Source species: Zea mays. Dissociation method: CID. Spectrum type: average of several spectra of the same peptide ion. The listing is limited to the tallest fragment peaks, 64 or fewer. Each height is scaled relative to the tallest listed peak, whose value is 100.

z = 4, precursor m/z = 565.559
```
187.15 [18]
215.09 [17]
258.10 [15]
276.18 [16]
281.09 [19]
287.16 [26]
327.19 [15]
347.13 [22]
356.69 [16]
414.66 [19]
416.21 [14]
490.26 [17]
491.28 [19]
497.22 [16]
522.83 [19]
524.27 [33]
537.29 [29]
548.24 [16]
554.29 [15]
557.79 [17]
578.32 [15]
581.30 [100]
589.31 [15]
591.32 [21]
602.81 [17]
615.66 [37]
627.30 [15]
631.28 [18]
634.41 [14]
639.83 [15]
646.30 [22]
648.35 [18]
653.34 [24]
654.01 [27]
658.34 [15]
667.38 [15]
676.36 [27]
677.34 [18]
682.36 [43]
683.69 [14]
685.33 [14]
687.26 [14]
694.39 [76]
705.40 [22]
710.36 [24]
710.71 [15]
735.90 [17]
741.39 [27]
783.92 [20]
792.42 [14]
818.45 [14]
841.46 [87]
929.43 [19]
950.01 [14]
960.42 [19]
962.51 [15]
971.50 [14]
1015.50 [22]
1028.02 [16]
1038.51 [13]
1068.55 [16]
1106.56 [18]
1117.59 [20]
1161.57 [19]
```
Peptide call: LTSGGIFNHILQHFLPHATR
How sure: 0.90
Other candidates: nothing close
Modified residues: none
Calculated mass: 2258.2073 Da
Order taken from the database: L1-T2, I6-F7, N8-L11, Q12-H13, P16-R20
Identified fragments: 581.30 y5; 841.46 y7; 694.39 y6; 682.36 y18^3; 676.36 b7; 653.34 y17^3; 783.92 y13-NH3^2; 187.15 a2; 1106.56 y9; 490.26 y17^4; 658.34 b7-H2O; 792.42 y13^2; 416.21 b5